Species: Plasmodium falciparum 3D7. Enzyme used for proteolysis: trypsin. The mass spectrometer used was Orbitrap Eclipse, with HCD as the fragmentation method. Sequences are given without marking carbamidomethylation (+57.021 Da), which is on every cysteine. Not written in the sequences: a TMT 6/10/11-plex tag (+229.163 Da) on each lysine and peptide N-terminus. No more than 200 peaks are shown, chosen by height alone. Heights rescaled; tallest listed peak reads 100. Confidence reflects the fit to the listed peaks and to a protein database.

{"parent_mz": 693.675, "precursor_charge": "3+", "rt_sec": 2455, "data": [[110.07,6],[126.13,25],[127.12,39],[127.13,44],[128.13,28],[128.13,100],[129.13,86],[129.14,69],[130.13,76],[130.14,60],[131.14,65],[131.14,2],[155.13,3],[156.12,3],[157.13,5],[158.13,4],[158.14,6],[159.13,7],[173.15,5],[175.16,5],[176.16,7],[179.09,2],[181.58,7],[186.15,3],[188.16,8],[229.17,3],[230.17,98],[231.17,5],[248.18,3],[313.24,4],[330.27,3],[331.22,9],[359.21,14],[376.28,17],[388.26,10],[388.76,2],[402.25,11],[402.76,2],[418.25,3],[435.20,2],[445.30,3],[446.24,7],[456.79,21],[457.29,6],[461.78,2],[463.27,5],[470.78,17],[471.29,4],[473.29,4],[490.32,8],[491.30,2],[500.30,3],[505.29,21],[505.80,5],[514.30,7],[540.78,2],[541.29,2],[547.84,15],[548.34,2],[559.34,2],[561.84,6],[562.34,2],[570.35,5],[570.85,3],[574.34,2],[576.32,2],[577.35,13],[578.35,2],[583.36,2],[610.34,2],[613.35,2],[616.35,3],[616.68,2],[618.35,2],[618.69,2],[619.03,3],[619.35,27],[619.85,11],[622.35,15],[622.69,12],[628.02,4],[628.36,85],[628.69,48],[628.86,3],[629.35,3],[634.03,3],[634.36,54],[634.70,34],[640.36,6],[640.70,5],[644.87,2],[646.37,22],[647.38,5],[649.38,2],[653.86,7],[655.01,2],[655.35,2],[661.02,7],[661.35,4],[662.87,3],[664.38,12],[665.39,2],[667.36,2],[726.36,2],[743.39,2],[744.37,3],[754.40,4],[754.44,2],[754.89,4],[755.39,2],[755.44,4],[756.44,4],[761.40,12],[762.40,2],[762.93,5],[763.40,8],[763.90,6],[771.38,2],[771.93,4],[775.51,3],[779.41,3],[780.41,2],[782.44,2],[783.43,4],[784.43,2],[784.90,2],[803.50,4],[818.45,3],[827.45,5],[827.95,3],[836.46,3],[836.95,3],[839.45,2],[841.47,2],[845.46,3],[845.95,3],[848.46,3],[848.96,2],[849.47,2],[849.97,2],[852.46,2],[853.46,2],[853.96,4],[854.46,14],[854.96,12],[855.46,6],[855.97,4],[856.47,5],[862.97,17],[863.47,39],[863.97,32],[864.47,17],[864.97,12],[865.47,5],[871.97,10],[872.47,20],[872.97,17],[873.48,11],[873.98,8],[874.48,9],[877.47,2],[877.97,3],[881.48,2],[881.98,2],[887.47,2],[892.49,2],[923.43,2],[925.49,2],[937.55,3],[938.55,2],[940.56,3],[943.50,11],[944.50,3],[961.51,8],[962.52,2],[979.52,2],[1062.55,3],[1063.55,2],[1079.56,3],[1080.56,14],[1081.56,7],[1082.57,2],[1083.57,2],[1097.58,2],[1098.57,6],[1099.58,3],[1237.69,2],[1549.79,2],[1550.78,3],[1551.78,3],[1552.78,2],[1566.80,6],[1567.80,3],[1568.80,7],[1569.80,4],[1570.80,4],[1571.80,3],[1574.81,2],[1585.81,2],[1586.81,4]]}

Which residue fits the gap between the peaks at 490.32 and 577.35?
The residue matching the gap of 87.03 is serine (S), residue mass 87.03.

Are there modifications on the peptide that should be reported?
Yes, it is modified: phosphorylation on S5 and phosphorylation on S8.

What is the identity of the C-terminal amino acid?
Lysine (K).

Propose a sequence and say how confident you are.
1. ESKHS[Phospho]LDS[Phospho]SNK, 85%
2. ESKHS[Phospho]LDSS[Phospho]NK, 15%
The peaks do not settle the modification site.

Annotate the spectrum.
| m/z | ion |
|---|---|
| 110.07 | imm. H |
| 126.13 | reporter ion |
| 127.12 | reporter ion |
| 127.13 | reporter ion |
| 128.13 | reporter ion |
| 128.13 | reporter ion |
| 129.13 | reporter ion |
| 129.14 | reporter ion |
| 130.13 | reporter ion |
| 130.14 | reporter ion |
| 131.14 | reporter ion |
| 131.14 | reporter ion |
| 230.17 | cleaved tag |
| 231.17 | cleaved tag isotope |
| 331.22 | a1 |
| 359.21 | b1 |
| 376.28 | y1 |
| 402.25 | b3^2+ |
| 402.76 | b3^2+ isotope |
| 418.25 | a2 |
| 446.24 | b2 |
| 461.78 | b4-H2O^2+ |
| 470.78 | b4^2+ |
| 471.29 | b4^2+ isotope |
| 473.29 | y2-NH3 |
| 490.32 | y2 |
| 505.29 | b5-H3PO4^2+ |
| 505.80 | b5-H3PO4^2+ isotope |
| 559.34 | y3-H2O |
| 561.84 | b6-H3PO4^2+ |
| 562.34 | b6-H3PO4^2+ isotope |
| 577.35 | y3 |
| 578.35 | y3 isotope |
| 619.35 | b7-H3PO4^2+ |
| 619.85 | b7-H3PO4^2+ isotope |
| 646.37 | y4-H3PO4 |
| 647.38 | y4-H3PO4 isotope |
| 661.02 | precursor-H3PO4^3+ |
| 661.35 | precursor-H3PO4^3+ isotope |
| 761.40 | y5-H3PO4 |
| 762.40 | y5-H3PO4 isotope |
| 775.51 | a3 |
| 803.50 | b3 |
| 940.56 | b4 |
| 1237.69 | b7-H3PO4 |

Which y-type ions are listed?
y1, y2 and y3.

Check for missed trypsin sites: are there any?
1 skipped, after K3.